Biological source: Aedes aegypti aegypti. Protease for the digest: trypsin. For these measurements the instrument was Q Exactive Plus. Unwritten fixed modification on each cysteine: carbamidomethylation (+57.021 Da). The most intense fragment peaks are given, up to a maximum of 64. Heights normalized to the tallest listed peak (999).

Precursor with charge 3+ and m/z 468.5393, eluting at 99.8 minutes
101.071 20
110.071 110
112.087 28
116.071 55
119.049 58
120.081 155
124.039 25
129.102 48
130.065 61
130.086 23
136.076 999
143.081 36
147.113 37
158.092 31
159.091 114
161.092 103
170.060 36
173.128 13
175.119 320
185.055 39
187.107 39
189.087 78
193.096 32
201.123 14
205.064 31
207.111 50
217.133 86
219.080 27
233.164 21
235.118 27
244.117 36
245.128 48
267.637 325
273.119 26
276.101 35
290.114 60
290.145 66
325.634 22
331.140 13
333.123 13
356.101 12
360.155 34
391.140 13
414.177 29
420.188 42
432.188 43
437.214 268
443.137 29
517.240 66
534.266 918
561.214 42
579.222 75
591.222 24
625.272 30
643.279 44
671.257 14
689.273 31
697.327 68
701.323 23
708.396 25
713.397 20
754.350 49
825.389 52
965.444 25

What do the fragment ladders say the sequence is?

Neutral mass 1402.596 Da (precursor m/z 468.5393, 3+).

Start at 19.018 (water plus a proton) and follow the y series from the C-terminus:
y1 175.119: +156.101 = R
y2 290.145: +115.026 = D
y3 437.214: +147.069 = F
y4 534.266: +97.052 = P
y5 697.327: +163.061 = Y
y6 754.350: +57.023 = G
y7 825.389: +71.039 = A
The whole peptide (MH+) lies 578.21 above the last y ion, matching an unassigned stretch

The b series is read from the N-terminus and starts from a proton (1.007):
b2 189.087: +188.080 = a gap that may be G + M, or S + T (this step gives no order)
b4 432.188: +243.101 = a gap that may be D + Q, or E + N, or G + W (this step gives no order)
b5 579.222: +147.034 = M(+15.99)

Reading, N- to C-terminus: <188.080><243.101>M(+15.99)AGYPFDR (unresolved stretches are given as masses).

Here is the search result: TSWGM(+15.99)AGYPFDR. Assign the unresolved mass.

Gap 188.080 -> TS (188.080)
Gap 243.101 -> WG (243.101)
Its calculated mass is 1402.598 Da, and the precursor gives 1402.596.

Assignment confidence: 0.99
Annotated peaks: 112.087: immonium R-NH3, 120.081: immonium F, 136.076: immonium Y, 158.092: y1-NH3+, 159.091: immonium W, 161.092: a2+, 175.119: y1+, 189.087: b2+, 205.064: int. GM(+15.99), 217.133: int. PF-CO, 219.080: int. M(+15.99)A, 245.128: int. PF, 267.637: y4++, 273.119: y2-NH3+, 276.101: int. GM(+15.99)A, 290.145: y2+, 331.140: int. SWG, 333.123: int. GM(+15.99)AG, 360.155: int. PFD, 391.140: int. WGM(+15.99), 414.177: b4-H2O+, 420.188: y3-NH3+, 432.188: b4+, 437.214: y3+, 517.240: y4-NH3+, 534.266: y4+, 561.214: b5-H2O+, 579.222: b5+, 643.279: b7-CH4SO+, 689.273: b7-H2O+, 697.327: y5+, 754.350: y6+, 825.389: y7+, 965.444: y9-CH4SO+